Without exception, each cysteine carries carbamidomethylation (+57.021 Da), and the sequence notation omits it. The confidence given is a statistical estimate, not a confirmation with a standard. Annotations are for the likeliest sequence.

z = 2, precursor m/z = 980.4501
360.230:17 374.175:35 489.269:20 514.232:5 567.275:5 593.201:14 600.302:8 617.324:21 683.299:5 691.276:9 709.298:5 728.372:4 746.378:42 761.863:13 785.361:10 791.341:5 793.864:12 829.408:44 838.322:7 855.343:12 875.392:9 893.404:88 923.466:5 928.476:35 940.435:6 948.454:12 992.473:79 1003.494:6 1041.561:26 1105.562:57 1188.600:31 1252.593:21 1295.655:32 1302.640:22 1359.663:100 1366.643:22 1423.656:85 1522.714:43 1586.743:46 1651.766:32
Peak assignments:
360.230 → y3
489.269 → y4
617.324 → y5
746.378 → y6
893.404 → y7
992.473 → y8
1105.562 → y9
1252.593 → y10
1366.643 → y11
1423.656 → y12
1586.743 → y13
793.864 → y13++
374.175 → b3
855.343 → b7
600.302 → y5-NH3
728.372 → y6-H2O
829.408 → y7-CH4SO
875.392 → y7-H2O
928.476 → y8-CH4SO
1041.561 → y9-CH4SO
1188.600 → y10-CH4SO
1302.640 → y11-CH4SO
1359.663 → y12-CH4SO
761.863 → y13-CH4SO++
785.361 → y13-NH3++
1651.766 → y14-CH4SO
691.276 → b6-NH3
791.341 → b7-CH4SO
838.322 → b7-NH3
1003.494 → b9-CH4SO
948.454 → p-CH4SO++
Best hit: LMEYGNM(ox)LVM(ox)EQENVK - 99%
Elemental formula: C82H134N20O29S3 | Precursor mass error: +3.5 ppm | Explained intensity: 89%

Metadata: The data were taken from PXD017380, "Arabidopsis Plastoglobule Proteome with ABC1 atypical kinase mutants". Derived from Arabidopsis thaliana. The study asks how loss of ABC1 atypical kinases changes the protein composition of chloroplast plastoglobules and thylakoids in Arabidopsis. Wild type and null mutants abc1k1, abc1k3 and abc1k6 were grown on soil, and plastoglobule and thylakoid proteins were separated on two gels (biological replicates). Each lane was cut into gel slices and analysed by label-free LC-MS/MS. The sample: strain: Col-0; time: 2.5 weeks growth; medium: soil, 16 hour photoperiod. Enzyme: trypsin. Run on Q Exactive.